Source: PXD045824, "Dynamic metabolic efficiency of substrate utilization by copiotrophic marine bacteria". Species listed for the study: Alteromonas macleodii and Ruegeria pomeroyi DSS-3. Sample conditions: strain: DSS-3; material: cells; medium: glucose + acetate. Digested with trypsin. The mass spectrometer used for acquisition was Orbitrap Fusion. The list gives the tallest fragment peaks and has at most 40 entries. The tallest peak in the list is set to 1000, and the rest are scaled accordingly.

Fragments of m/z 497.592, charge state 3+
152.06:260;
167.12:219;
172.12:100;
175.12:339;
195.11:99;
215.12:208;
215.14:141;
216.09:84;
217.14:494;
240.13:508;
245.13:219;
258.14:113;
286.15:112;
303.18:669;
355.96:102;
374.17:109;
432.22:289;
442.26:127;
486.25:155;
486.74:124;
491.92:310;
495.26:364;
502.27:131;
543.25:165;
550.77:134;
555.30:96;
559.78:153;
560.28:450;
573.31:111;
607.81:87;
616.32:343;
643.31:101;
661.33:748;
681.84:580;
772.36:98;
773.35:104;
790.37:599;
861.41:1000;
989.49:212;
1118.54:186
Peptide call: KMLEKAETQEQR (prob. 99%)
Modified residues: none; Matched intensity: 86%; Bond coverage: 11 of 11; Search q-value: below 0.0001; Protein's organism: Ruegeria pomeroyi
Explained peaks:
mz,ion
175.12,y1
217.14,int ML-CO
240.13,int EK-H2O
245.13,int ML
258.14,int EK
286.15,y2-NH3
303.18,y2
374.17,int MLE
432.22,y3
442.26,int LEKA
486.25,y8-H2O²⁺
486.74,y8-NH3²⁺
491.92,precursor-NH3³⁺
495.26,y8²⁺
502.27,b4
543.25,y4-NH3
550.77,y9-H2O²⁺
559.78,y9²⁺
560.28,y4
607.81,y10-NH3²⁺
616.32,y10²⁺
643.31,y5-H2O
661.33,y5
681.84,y11²⁺
772.36,y6-H2O
773.35,y6-NH3
790.37,y6
861.41,y7
989.49,y8
1118.54,y9